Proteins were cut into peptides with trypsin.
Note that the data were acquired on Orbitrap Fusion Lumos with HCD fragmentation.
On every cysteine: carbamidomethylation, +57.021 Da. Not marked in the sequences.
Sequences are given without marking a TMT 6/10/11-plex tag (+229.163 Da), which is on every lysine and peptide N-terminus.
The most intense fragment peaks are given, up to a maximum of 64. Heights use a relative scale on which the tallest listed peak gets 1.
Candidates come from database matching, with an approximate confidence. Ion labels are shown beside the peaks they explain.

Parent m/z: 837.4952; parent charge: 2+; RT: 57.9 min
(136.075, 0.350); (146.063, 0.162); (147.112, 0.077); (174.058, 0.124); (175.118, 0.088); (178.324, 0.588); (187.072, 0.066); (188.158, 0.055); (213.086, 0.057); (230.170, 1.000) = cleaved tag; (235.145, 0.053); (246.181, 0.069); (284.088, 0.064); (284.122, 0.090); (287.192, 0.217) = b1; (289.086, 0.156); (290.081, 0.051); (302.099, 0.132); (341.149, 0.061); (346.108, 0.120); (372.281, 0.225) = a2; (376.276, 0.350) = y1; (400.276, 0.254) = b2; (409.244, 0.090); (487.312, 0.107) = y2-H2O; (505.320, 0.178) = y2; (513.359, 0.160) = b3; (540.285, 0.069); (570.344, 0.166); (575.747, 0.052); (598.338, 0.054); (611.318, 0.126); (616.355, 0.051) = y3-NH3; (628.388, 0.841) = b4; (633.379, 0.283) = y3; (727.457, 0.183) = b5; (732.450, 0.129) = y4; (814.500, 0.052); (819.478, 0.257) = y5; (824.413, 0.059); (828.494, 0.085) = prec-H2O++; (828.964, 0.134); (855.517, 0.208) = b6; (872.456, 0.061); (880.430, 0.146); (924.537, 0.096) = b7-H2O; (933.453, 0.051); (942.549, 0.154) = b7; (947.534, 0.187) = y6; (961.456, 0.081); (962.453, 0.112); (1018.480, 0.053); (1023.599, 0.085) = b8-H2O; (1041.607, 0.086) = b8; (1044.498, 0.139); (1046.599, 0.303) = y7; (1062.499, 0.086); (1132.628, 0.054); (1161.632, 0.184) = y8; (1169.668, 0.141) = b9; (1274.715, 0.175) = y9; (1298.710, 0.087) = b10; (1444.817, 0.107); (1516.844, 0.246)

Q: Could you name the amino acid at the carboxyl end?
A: It is lysine (K).

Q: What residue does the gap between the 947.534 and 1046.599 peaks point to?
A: Difference 99.065, in line with valine (V) (residue mass 99.068).

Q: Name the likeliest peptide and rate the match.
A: GILDVQSVQEK - 99%

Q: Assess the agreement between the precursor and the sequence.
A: Calculated m/z: 837.4955; error: -0.4 ppm.

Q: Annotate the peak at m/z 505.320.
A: m/z 505.320 is assigned as y2, that is, the last 2 residues (EK), charge 1+.

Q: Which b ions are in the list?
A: b1, b2, b3, b4, b5, b6, b7, b8, b9 and b10.